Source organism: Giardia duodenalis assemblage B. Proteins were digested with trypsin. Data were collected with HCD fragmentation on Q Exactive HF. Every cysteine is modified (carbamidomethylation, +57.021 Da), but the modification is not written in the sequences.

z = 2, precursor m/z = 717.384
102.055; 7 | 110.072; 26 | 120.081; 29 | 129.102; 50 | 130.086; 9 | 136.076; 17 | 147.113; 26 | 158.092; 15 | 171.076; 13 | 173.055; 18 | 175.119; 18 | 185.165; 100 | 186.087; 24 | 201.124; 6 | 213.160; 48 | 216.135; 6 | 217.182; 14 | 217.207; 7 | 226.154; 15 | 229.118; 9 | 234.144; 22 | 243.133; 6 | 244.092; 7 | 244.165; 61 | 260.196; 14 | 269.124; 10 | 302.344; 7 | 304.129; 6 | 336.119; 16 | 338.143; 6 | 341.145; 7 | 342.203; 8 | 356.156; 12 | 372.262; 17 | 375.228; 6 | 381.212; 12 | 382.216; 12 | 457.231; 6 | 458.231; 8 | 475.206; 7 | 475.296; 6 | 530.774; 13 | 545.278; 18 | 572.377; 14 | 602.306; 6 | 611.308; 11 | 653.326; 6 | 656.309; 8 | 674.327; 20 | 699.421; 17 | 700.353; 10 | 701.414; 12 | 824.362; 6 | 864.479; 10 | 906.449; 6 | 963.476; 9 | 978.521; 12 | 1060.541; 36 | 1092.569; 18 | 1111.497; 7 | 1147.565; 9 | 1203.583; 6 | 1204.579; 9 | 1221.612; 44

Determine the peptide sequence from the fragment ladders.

Precursor m/z 717.384, charge 2+, neutral mass 1432.753 Da.

y series, read from the C-terminus, beginning at water plus a proton (19.018):
y1 147.113: +128.095 = K
y2 244.165: +97.052 = P
y3 372.262: +128.097 = K
y5 572.377: +200.115 = a gap (could be L/I + S, or T + V, in either order)
y6 701.414: +129.037 = E
y7 864.479: +163.065 = Y
y8 978.521: +114.042 = N
y9 1092.569: +114.048 = N
y10 1221.612: +129.043 = E
Mass difference, last y ion to MH+: 212.15 = a gap (could be L/I + V, in either order)

Start at 1.007 (a proton) and follow the b series from the N-terminus:
b2 213.160: +212.153 = a gap (could be L/I + V, in either order)
b3 342.203: +129.043 = E

That gives <gap 212.153>ENNYE<gap 200.115>KPK; these steps do not settle the rest.

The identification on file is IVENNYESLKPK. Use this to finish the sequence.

IV weighs 212.152, for the gap of 212.153.
SL weighs 200.116, for the gap of 200.115.
Peptide mass: 1432.756 Da (calculated).

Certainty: 0.99
Fragment matches:
147.113: y1
244.165: y2
372.262: y3
572.377: y5
701.414: y6
864.479: y7
978.521: y8
1092.569: y9
1221.612: y10
611.308: y10^2
213.160: b2
342.203: b3
129.102: y1-H2O
130.086: y1-NH3
226.154: y2-H2O
1204.579: y10-NH3
602.306: y10-H2O^2
185.165: a2
201.124: int. SL
229.118: int. VE
244.092: int. EN
102.055: imm. E
136.076: imm. Y